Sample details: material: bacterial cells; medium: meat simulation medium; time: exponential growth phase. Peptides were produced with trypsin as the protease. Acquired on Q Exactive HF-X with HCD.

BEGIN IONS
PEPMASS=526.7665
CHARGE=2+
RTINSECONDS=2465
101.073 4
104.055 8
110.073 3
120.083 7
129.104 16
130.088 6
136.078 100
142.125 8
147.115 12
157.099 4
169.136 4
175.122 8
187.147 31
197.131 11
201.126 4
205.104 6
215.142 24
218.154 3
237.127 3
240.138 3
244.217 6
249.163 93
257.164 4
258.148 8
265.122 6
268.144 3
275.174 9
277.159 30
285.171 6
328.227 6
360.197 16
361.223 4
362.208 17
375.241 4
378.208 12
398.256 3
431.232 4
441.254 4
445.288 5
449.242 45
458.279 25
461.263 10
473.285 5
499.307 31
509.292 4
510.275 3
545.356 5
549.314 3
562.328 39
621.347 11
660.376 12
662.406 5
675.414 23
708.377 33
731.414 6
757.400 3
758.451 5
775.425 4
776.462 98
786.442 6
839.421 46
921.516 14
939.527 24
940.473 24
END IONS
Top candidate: MNEIM(ox)SLAK
Assignment confidence: toss-up, 60%
Close rivals: M(ox)NEIMSLAK (long shot, 30%)
Same sequence; the site is what is uncertain.
Precursor neutral mass: 1051.518 Da
Fragment assignments (best match): y(1) = 147.115 | y(2) = 218.154 | y(1)-NH3 = 130.088 | y(2)-NH3 = 201.126 | y(6)-H2O = 660.376 | Imm-M = 104.055